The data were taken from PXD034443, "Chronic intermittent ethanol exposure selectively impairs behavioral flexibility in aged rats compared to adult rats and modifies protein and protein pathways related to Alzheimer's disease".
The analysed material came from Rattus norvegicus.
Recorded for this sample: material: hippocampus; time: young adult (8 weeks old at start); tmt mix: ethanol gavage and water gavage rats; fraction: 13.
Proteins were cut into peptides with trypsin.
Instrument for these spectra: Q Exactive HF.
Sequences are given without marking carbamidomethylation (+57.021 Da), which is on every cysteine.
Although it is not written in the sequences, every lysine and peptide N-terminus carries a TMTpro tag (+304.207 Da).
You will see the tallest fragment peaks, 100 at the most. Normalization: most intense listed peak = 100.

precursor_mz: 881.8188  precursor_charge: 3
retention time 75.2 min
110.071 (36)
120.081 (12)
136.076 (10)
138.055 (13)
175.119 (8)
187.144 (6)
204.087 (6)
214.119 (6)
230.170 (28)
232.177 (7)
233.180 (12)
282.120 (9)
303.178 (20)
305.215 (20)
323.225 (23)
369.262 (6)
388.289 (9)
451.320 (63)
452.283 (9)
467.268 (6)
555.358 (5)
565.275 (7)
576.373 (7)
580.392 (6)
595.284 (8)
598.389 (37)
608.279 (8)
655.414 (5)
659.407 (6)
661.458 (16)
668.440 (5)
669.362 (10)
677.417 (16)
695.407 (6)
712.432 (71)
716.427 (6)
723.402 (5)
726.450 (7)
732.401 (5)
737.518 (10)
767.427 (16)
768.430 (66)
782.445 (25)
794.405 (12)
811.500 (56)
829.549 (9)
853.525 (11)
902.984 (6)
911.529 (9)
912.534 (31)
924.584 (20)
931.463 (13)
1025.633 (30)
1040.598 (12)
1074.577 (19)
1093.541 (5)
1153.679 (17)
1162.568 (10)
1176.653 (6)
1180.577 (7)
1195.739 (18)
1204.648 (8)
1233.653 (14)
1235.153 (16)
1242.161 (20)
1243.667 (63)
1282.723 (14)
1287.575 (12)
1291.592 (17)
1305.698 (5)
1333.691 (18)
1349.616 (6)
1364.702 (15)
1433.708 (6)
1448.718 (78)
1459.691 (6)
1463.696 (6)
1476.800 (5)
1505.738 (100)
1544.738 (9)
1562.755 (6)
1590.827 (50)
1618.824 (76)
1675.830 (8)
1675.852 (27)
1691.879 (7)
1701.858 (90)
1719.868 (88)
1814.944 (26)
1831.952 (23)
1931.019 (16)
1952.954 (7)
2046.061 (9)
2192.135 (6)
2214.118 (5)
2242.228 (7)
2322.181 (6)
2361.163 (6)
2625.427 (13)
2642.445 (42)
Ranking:
#1 KFCCEDGITIVNFK - secure
Theoretical neutral mass: 2642.4382 Da; Share of listed intensity explained: 48%; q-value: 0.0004; Protein: NACHT and WD repeat domain containing 2 (Nwd2, A0A0G2JZT1); Position in protein: 1484-1497; Organism: Rattus norvegicus; Neutral mass: 2642.435 Da
Peak identities: 1505.738 (b7), 1701.858 (b9-H2O), 1719.868 (b9), 1448.718 (b6), 1618.824 (b8), 712.432 (y3), 451.320 (y1), 811.500 (y4), 1590.827 (a8), 598.389 (y2), 1025.633 (y6), 1814.944 (b10-H2O), 305.215 (intact tag), 924.584 (y5), 1195.739 (y8), 1333.691 (b5), 120.081 (imm F), 737.518 (b1), 2046.061 (b12), 1204.648 (b4), 1691.879 (a9), 369.262 (b1++), 1176.653 (a4), 695.407 (y3-NH3), 214.119 (internal VN), 1305.698 (a5)